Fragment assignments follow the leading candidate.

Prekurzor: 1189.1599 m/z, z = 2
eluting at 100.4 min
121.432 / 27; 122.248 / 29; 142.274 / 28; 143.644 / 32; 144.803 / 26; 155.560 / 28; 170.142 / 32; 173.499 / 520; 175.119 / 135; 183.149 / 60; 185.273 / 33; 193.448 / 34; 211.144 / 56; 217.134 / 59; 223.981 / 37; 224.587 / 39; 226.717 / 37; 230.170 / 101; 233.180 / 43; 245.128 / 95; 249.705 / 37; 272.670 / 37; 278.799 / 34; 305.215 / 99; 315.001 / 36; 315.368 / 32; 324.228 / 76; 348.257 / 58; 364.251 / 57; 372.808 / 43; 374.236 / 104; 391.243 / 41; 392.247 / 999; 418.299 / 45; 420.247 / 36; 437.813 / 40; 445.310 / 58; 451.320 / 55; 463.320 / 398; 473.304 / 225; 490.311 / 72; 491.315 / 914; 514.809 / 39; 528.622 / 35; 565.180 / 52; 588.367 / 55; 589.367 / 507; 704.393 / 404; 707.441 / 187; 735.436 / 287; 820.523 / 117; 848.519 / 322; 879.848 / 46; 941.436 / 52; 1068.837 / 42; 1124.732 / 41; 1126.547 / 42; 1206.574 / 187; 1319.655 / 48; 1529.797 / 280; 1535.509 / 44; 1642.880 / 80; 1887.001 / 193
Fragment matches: 175.12 [y1 +R] | 589.37 [y5] | 704.39 [y6 +D] | 1206.57 [y11] | 1319.66 [y12 +L] | 1529.80 [y14 +PL] | 1642.88 [y15 +L] | 1887.00 [y17 +PF] | 392.25 [b1 +(tmtpro)-S] | 491.32 [b2 +V] | 588.37 [b3 +P] | 735.44 [b4 +F] | 848.52 [b5 +L] | 473.30 [b2-H2O] | 364.25 [a1] | 463.32 [a2] | 707.44 [a4] | 820.52 [a5] | 183.15 [LP-CO internal] | 211.14 [LP internal] | 217.13 [PF-CO internal] | 245.13 [PF internal] | 324.23 [LPL internal] | 305.22 [cleaved tag]
Proposed sequence: (tmtpro)-SVPFLPLLGGC(cam)IDDTILSR [0.99]
PTMs: a TMTpro tag on the N-terminus and carbamidomethylation on C11; Chemical formula: C101[13C]7H178N24[15N]2O31S; Precursor error: +0.2 ppm; Precursor neutral mass: 2376.305 Da; Order taken from the database: P6-L7, G9-D13, T15-S18

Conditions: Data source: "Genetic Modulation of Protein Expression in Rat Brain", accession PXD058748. Taxon: Rattus norvegicus. Sample conditions: material: whole brain. Proteolysis was carried out with trypsin. Setup: Orbitrap Fusion, HCD.